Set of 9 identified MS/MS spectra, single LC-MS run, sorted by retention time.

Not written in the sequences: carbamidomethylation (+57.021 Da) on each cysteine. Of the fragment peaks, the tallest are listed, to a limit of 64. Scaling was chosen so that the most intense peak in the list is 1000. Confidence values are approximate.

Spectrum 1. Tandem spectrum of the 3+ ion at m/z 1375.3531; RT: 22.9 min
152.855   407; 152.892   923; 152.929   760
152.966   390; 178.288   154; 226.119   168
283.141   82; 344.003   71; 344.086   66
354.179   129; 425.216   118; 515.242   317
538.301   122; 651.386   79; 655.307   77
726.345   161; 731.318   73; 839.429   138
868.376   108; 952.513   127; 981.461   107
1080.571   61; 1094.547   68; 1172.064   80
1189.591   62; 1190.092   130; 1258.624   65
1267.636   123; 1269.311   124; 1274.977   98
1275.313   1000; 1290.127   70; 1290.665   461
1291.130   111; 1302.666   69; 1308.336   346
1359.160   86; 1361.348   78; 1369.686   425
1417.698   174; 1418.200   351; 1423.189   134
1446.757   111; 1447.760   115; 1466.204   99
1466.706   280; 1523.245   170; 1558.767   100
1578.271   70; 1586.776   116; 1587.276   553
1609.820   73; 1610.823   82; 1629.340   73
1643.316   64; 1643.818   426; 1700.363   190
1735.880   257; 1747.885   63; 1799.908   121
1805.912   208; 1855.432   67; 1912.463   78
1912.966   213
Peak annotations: 515.242 [y4], 731.318 [y6], 868.376 [y7], 981.461 [y8], 1094.547 [y9], 1290.665 [y11], 1446.757 [y13], 1609.820 [y14], 1172.064 [y20^2], 1290.127 [y22^2], 1586.776 [y29^2], 1643.316 [y30^2], 1274.977 [y36^3], 655.307 [b7], 726.345 [b8], 839.429 [b9], 952.513 [b10], 1080.571 [b12], 1189.591 [b24^2], 1417.698 [b28^2], 1747.885 [b34^2], 1578.271 [y29-NH3^2], 1359.160 [b27-H2O^2], 1369.686 [precursor-NH3^3], 283.141 [internal PQG], 354.179 [internal PQGA], 425.216 [internal PQGAA], 538.301 [internal PQGAAI], 1190.092 [b24^2+i], 1418.200 [b28^2+i], 1447.760 [y13+i], 1610.823 [y14+i]
Rank 1: SDVPQGAAILGAISGAHHVHQMAEHYGVPVILHTDHCAK
Est. probability: 0.90
Modified residues: only the fixed ones
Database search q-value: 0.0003
Taxon: Escherichia coli

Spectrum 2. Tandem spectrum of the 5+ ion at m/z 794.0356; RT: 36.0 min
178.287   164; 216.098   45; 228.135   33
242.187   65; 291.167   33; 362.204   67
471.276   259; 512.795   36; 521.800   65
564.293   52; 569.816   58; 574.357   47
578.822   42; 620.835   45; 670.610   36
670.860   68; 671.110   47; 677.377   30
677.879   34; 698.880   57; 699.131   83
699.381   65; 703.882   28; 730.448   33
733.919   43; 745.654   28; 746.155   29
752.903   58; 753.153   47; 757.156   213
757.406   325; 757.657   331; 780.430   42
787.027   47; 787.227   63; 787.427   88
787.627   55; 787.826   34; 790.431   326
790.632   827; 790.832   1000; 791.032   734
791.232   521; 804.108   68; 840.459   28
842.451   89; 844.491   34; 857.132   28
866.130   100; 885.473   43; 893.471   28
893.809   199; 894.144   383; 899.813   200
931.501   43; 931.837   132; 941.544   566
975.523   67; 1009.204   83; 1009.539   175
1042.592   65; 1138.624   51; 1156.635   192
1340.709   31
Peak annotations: 291.167 [y3], 362.204 [y4], 574.357 [y6], 730.448 [y8], 844.491 [y9], 941.544 [y10], 471.276 [y10^2], 1042.592 [y11], 521.800 [y11^2], 1156.635 [y12], 578.822 [y12^2], 893.471 [b7], 564.293 [b9^2], 620.835 [b10^2], 677.377 [b11^2], 733.919 [b12^2], 780.430 [b20^3], 804.108 [b21^3], 842.451 [b22^3], 866.130 [b23^3], 899.813 [b24^3], 975.523 [b26^3], 1009.204 [b27^3], 512.795 [y11-H2O^2], 569.816 [y12-H2O^2], 1340.709 [b24-NH3^2], 790.431 [precursor-H2O^5], 790.632 [precursor-NH3^5], 216.098 [internal NT], 228.135 [internal IN], 677.879 [b11^2+i], 790.832 [precursor-NH3^5+i], 791.032 [precursor-NH3^5+2i], 791.232 [precursor-NH3^5+3i], 1009.539 [b27^3+i]
Rank 1: WQTHLINPHIILSKEPQGFVADATINTPNGVLVASGK
Est. probability: 0.99
Modified residues: none
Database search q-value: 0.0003
Taxon: Escherichia coli

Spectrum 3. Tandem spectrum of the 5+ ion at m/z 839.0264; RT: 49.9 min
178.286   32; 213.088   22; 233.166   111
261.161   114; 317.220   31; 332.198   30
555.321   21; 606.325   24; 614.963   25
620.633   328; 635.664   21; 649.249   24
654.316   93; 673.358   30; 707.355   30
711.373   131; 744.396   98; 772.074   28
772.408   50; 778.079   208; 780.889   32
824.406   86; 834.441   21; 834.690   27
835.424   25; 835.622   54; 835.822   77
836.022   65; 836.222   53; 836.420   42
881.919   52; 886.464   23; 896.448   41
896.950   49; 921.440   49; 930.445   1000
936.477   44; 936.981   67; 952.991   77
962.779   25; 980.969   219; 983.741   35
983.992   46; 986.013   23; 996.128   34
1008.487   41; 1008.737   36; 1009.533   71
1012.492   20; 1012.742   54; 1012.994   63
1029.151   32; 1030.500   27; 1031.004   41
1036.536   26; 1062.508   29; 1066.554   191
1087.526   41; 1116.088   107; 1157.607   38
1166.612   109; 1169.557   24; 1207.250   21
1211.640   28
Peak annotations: 317.220 [y3], 1211.640 [y12], 606.325 [y12^2], 707.355 [y14^2], 780.889 [y15^2], 824.406 [y16^2], 881.919 [y17^2], 930.445 [y18^2], 620.633 [y18^3], 980.969 [y19^2], 654.316 [y19^3], 1030.500 [y20^2], 1087.526 [y21^2], 261.161 [b2], 332.198 [b3], 896.448 [b17^2], 952.991 [b18^2], 635.664 [b18^3], 1009.533 [b19^2], 673.358 [b19^3], 1066.554 [b20^2], 711.373 [b20^3], 1116.088 [b21^2], 744.396 [b21^3], 1166.612 [b22^2], 778.079 [b22^3], 921.440 [y18-H2O^2], 1157.607 [b22-H2O^2], 233.166 [a2], 835.424 [precursor-H2O^5], 835.622 [precursor-NH3^5], 213.088 [internal PD], 649.249 [internal PDSFSD], 835.822 [precursor-NH3^5+i], 836.022 [precursor-NH3^5+2i], 836.222 [precursor-NH3^5+3i], 896.950 [b17^2+i], 1031.004 [y20^2+i]
Rank 1: LFAQGTSLDLSHPHVMGILNVTPDSFSDGGTHNSLIDAVK
Est. probability: 0.90
Modified residues: none
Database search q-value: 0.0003
Taxon: Escherichia coli

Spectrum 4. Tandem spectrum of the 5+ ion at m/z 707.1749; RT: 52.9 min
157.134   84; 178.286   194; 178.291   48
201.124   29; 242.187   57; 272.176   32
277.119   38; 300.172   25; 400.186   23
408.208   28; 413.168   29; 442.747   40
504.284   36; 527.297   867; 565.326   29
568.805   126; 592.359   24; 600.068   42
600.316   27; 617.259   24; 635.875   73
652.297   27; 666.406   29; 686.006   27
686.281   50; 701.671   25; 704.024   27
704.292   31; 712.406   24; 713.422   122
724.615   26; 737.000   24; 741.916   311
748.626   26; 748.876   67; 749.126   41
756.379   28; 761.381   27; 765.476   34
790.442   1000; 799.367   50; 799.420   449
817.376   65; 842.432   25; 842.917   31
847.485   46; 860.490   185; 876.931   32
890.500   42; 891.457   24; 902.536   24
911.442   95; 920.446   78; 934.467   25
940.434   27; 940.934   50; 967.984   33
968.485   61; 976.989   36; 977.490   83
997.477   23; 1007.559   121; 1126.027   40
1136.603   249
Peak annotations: 666.406 [y5], 765.476 [y6], 902.536 [y7], 592.359 [y10^2], 635.875 [y11^2], 741.916 [y13^2], 790.442 [y14^2], 527.297 [y14^3], 890.500 [y16^2], 799.420 [y22^3], 842.432 [y23^3], 891.457 [y24^3], 713.422 [b7], 860.490 [b8], 1007.559 [b9], 504.284 [b9^2], 1136.603 [b10], 568.805 [b10^2], 876.931 [b16^2], 920.446 [b17^2], 976.989 [b18^2], 911.442 [b17-H2O^2], 967.984 [b18-H2O^2], 968.485 [b18-NH3^2], 201.124 [internal SL], 277.119 [internal FE], 413.168 [internal EPEG], 617.259 [internal PEGEGF], 977.490 [b18^2+i]
Rank 1: KAGLETLFFEPEGEGFSLPPDSPALHVIQHIR
Est. probability: 0.90
Modified residues: none
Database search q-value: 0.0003
Taxon: Escherichia coli

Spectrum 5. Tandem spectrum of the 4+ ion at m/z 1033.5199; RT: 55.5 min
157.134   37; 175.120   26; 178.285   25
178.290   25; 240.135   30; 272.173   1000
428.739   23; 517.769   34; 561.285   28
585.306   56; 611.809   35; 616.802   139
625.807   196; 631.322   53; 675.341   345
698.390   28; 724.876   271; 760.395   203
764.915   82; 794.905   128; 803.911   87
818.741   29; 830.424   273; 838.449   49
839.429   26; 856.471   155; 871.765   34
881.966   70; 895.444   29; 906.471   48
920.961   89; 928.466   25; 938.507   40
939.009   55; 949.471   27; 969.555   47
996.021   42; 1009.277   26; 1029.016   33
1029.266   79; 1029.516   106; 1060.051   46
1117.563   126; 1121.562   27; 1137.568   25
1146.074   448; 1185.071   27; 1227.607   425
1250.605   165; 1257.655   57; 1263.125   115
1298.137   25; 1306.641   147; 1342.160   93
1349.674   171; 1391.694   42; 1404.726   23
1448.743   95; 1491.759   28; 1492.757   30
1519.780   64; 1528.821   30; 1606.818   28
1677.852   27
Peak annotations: 175.120 [y1], 272.173 [y2], 631.322 [y5], 856.471 [y7], 428.739 [y7^2], 969.555 [y8], 1528.821 [y13], 764.915 [y13^2], 838.449 [y14^2], 881.966 [y15^2], 938.507 [y16^2], 996.021 [y17^2], 1060.051 [y18^2], 1117.563 [y19^2], 1146.074 [y20^2], 1227.607 [y21^2], 818.741 [y21^3], 1263.125 [y22^2], 1306.641 [y23^2], 1342.160 [y24^2], 1391.694 [y25^2], 906.471 [b9], 517.769 [b10^2], 1121.562 [b11], 561.285 [b11^2], 1250.605 [b12], 625.807 [b12^2], 1349.674 [b13], 675.341 [b13^2], 1448.743 [b14], 724.876 [b14^2], 1519.780 [b15], 760.395 [b15^2], 1606.818 [b16], 803.911 [b16^2], 1677.852 [b17], 839.429 [b17^2], 920.961 [b18^2], 949.471 [b19^2], 1185.071 [b23^2], 1137.568 [y20-NH3^2], 1298.137 [y23-NH3^2], 616.802 [b12-H2O^2], 794.905 [b16-H2O^2], 830.424 [b17-H2O^2], 157.134 [a2], 1029.016 [precursor-H2O^4], 1029.266 [precursor-NH3^4], 585.306 [internal PKPFD], 939.009 [y16^2+i], 1029.516 [precursor-NH3^4+i]
Rank 1: AIAELAHAEQSEVVASAYGDQDLSFGPEYIIPKPFDPR
Est. probability: 0.99
Modified residues: none
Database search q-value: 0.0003
Taxon: Escherichia coli

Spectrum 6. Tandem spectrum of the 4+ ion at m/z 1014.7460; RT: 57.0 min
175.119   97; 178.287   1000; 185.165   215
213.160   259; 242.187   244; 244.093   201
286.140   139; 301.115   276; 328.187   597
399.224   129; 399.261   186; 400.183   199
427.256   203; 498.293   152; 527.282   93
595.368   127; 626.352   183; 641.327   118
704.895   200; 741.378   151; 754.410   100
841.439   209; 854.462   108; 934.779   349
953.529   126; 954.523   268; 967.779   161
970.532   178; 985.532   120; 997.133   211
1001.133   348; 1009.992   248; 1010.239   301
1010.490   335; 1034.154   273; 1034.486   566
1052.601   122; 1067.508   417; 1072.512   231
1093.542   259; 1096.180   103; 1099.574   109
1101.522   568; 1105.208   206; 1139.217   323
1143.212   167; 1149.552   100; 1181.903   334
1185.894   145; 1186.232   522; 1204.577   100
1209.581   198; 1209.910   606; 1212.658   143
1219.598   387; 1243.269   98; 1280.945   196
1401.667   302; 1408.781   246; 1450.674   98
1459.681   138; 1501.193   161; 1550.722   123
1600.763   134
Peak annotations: 175.119 [y1], 595.368 [y5], 399.224 [y10^3], 1093.542 [y18^2], 1401.667 [y23^2], 934.779 [y23^3], 1072.512 [y27^3], 1101.522 [y28^3], 1139.217 [y29^3], 1181.903 [y30^3], 1219.598 [y31^3], 244.093 [b2], 301.115 [b3], 400.183 [b4], 641.327 [b6], 754.410 [b7], 841.439 [b8], 954.523 [b9], 1149.552 [y19-NH3^2], 1450.674 [y24-NH3^2], 1010.239 [precursor-H2O^4], 1010.490 [precursor-NH3^4], 286.140 [internal EGV]
Rank 1: NEGVLQLSLNADPQFDEPPKESYCEQIIMDHLGLR
Est. probability: 0.90
Modified residues: only the fixed ones
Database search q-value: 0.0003
Taxon: Escherichia coli
Looks chimeric with: LVDVAQDLVVTEDDCGTHEGIM(ox)MTPVIEGGDVKEPLR [z=4] - 213.160 [b2], 328.187 [b3], 427.256 [b4], 498.293 [b5], 626.352 [b6], 741.378 [b7], 854.462 [b8], 953.529 [b9], 970.532 [y9], 1052.601 [b10], 1099.574 [y10], 1212.658 [y11], 1408.781 [y13]

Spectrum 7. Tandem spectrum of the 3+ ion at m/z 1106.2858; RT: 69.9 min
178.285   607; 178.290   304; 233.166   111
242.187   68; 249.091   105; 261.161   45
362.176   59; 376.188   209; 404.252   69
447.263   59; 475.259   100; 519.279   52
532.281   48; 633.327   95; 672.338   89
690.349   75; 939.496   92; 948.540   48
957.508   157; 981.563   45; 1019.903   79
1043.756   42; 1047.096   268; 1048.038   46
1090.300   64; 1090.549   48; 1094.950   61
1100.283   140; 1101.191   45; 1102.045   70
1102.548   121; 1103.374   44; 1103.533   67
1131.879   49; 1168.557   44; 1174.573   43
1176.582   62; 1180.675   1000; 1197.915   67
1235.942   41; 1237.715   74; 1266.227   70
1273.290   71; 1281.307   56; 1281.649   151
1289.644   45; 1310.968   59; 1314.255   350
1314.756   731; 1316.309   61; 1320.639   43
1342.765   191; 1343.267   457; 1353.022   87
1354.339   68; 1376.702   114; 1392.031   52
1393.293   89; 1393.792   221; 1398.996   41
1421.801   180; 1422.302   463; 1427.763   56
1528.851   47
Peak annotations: 404.252 [y4], 519.279 [y5], 1427.763 [y13], 1047.096 [y19^2], 1180.675 [y22^2], 1314.255 [y25^2], 1342.765 [y26^2], 1393.293 [y27^2], 1421.801 [y28^2], 1528.851 [y30^2], 261.161 [b2], 376.188 [b3], 475.259 [b4], 532.281 [b5], 633.327 [b6], 690.349 [b7], 957.508 [b10], 672.338 [b7-H2O], 939.496 [b10-H2O], 233.166 [a2], 447.263 [a4], 1100.283 [precursor-H2O^3], 1314.756 [y25^2+i], 1343.267 [y26^2+i], 1393.792 [y27^2+i], 1422.302 [y28^2+i]
Rank 1: FIDVGTGPGLPGIPLSIVRPEAHFTLLDSLGK
Est. probability: 0.90
Modified residues: none
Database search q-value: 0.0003
Taxon: Escherichia coli

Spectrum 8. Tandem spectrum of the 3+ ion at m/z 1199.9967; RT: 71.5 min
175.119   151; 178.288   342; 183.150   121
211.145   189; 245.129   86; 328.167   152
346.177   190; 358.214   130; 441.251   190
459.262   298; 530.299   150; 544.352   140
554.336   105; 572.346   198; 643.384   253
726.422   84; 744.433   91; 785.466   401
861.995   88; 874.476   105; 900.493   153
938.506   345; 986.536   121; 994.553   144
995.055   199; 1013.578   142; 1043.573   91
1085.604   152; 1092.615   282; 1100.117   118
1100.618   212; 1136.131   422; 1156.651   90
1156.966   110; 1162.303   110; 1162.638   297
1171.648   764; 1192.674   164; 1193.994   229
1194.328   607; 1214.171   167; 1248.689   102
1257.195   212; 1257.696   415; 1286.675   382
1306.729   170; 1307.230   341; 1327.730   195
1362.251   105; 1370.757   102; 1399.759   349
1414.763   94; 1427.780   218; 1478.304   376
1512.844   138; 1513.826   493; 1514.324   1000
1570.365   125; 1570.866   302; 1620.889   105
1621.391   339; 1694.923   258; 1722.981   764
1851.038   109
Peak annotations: 175.119 [y1], 785.466 [y6], 900.493 [y7], 1013.578 [y8], 1171.648 [y10], 1286.675 [y11], 1399.759 [y12], 1512.844 [y13], 1722.981 [y15], 861.995 [y15^2], 1851.038 [y16], 994.553 [y17^2], 1092.615 [y19^2], 1136.131 [y20^2], 1192.674 [y21^2], 1257.195 [y22^2], 1306.729 [y23^2], 1370.757 [y24^2], 1427.780 [y25^2], 1478.304 [y26^2], 1513.826 [y27^2], 1570.365 [y28^2], 1620.889 [y29^2], 1162.303 [y31^3], 211.145 [b2], 358.214 [b3], 459.262 [b4], 572.346 [b5], 643.384 [b6], 744.433 [b7], 986.536 [b9], 1085.604 [b10], 1327.730 [b12], 1414.763 [b13], 874.476 [b16^2], 938.506 [b17^2], 1043.573 [b19^2], 1100.117 [b20^2], 1156.651 [b21^2], 1214.171 [b22^2], 1248.689 [y22-NH3^2], 1362.251 [y24-NH3^2], 441.251 [b4-H2O], 554.336 [b5-H2O], 726.422 [b7-H2O], 183.150 [a2], 544.352 [a5], 1193.994 [precursor-H2O^3], 1194.328 [precursor-NH3^3], 245.129 [internal PF], 328.167 [internal PFT-H2O], 346.177 [internal PFT], 530.299 [internal PFTLA], 995.055 [y17^2+i], 1100.618 [b20^2+i], 1162.638 [y31^3+i], 1257.696 [y22^2+i], 1307.230 [y23^2+i], 1514.324 [y27^2+i], 1570.866 [y28^2+i], 1621.391 [y29^2+i]
Rank 1: LPFTLATNQVEISPVHQPLLLDGTLDQLQQLR
Est. probability: 0.98
Modified residues: none
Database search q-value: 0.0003
Taxon: Escherichia coli

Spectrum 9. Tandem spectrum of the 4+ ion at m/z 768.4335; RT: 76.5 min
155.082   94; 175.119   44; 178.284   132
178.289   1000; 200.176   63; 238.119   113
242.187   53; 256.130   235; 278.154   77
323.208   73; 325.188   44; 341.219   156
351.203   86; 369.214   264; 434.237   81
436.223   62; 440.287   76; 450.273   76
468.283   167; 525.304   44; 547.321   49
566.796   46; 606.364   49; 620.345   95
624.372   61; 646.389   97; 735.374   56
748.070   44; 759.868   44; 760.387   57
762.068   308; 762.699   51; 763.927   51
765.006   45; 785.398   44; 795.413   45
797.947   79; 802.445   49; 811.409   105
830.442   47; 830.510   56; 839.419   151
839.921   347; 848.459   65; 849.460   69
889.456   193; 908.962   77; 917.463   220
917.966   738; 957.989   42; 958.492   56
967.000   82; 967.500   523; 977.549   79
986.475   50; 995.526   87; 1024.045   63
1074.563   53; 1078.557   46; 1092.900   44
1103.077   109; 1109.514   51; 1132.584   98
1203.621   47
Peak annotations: 175.119 [y1], 434.237 [y4], 547.321 [y5], 646.389 [y6], 830.510 [y8], 977.549 [y9], 242.187 [b2], 351.203 [b9^3], 797.947 [b14^2], 763.927 [precursor-H2O^4]
Rank 1: KILLM(ox)HTPTVLTETVADTLM(ox)ALVLSTAR
Est. probability: 0.90
Modified residues: oxidation on M5 and oxidation on M20
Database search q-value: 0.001
Taxon: Escherichia coli

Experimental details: In terms of species, the sample is from Escherichia coli. The study examines how the 30S ribosomal subunit is recruited to mRNAs by ribosomal protein bS1 and RNA polymerase, combining cryo-EM, single-molecule fluorescence and whole-cell cross-linking mass spectrometry. These runs are peptide size-exclusion fractions of one cross-linked E. coli sample enriched by RNA polymerase (RpoB) pull-down, each injected once or twice. Recorded for this sample: fraction: peptide SEC fraction 5. Protease for the digest: trypsin. Run on Orbitrap Fusion Lumos, fragmented with HCD.